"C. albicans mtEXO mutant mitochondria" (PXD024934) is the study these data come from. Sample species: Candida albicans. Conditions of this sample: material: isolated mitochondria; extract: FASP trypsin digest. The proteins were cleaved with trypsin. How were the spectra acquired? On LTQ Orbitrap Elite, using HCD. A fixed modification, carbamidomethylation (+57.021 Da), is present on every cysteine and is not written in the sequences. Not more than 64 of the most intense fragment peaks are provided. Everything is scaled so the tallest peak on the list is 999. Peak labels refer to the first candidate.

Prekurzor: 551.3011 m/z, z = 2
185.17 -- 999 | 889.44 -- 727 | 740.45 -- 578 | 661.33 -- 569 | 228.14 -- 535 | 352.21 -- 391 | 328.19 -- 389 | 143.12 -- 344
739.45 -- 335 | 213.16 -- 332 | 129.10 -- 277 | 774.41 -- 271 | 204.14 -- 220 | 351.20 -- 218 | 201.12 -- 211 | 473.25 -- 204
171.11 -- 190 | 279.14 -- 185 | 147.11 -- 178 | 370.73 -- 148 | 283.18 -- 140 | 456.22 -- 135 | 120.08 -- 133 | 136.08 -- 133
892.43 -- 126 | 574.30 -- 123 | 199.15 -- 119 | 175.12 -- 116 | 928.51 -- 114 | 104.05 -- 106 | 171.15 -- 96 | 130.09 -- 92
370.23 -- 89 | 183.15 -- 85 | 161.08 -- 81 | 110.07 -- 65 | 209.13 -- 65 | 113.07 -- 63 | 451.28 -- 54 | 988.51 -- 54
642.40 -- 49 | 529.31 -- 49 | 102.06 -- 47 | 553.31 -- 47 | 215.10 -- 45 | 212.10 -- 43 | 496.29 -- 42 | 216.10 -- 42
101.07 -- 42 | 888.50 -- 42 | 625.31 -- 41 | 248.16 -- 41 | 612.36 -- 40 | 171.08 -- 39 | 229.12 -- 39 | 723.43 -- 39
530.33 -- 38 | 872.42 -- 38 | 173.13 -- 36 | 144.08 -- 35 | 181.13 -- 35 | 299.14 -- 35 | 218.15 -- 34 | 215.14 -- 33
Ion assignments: [(173.13, "internal IS-CO"), (175.12, "y1"), (185.17, "a2"), (201.12, "internal IS"), (212.10, "internal PN"), (213.16, "b2"), (215.10, "internal VD"), (229.12, "internal DI"), (279.14, "y5-NH3^2"), (299.14, "internal PNS"), (328.19, "b3"), (456.22, "y4-NH3"), (473.25, "y4"), (574.30, "y5"), (661.33, "y6"), (774.41, "y7"), (872.42, "y8-NH3"), (889.44, "y8"), (988.51, "y9")]
Sequences that fit:
1. LVDISTPNSR, very high, 99%
Modifications: none; Calculated monoisotopic mass: 1100.5826 Da; Error: +4.6 ppm; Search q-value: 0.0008; Species: Candida albicans; Precursor neutral mass: 1100.588 Da; Order taken from the database: P7-S9